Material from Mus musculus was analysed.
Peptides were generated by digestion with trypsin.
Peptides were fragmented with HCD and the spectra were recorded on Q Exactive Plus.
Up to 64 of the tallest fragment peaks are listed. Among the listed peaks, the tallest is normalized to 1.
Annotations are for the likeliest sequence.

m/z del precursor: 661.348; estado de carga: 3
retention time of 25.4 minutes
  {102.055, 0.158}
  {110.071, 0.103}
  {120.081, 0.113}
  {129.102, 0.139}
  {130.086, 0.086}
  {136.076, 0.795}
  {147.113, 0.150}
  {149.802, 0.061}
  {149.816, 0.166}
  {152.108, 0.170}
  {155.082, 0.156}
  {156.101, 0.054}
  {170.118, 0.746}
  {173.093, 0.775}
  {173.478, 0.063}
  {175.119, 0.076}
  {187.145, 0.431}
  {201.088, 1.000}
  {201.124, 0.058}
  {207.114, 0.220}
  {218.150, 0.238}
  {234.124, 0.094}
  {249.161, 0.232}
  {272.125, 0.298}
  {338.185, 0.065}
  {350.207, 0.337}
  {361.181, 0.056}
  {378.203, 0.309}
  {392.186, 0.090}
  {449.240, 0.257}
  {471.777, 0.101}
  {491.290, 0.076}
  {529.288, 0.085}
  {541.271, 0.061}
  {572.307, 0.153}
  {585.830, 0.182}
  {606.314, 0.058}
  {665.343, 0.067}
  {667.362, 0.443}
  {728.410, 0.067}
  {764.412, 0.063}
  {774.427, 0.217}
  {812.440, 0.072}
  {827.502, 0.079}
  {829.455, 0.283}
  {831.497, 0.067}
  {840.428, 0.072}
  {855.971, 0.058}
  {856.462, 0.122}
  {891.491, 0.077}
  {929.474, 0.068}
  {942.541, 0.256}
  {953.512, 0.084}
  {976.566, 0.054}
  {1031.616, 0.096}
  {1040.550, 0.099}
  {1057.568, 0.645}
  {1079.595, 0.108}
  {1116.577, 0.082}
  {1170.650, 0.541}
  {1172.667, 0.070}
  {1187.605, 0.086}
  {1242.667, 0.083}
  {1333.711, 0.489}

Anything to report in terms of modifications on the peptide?
Yes. Modification list: hydroxyisobutyrylation on K5.

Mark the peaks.
- 147.113: y1
- 218.150: y2
- 572.307: y5
- 728.410: y6
- 829.455: y7
- 942.541: y8
- 471.777: y8 2+
- 1057.568: y9
- 529.288: y9 2+
- 1170.650: y10
- 585.830: y10 2+
- 1333.711: y11
- 667.362: y11 2+
- 774.427: y12 2+
- 201.088: b2
- 272.125: b3
- 129.102: y1-H2O
- 130.086: y1-NH3
- 201.124: y2-NH3
- 1040.550: y9-NH3
- 173.093: a2
- 350.207: int. YK(hib)-CO
- 378.203: int. YK(hib)
- 392.186: int. YID
- 449.240: int. AYK(hib)
- 491.290: int. K(hib)YI
- 541.271: int. YK(hib)Y
- 606.314: int. K(hib)YID
- 102.055: Imm-E
- 136.076: Imm-Y

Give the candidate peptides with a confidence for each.
AEAYK(hib)YIDITRPQEAK
Estimated probability: 90%

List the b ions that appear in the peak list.
b2 and b3.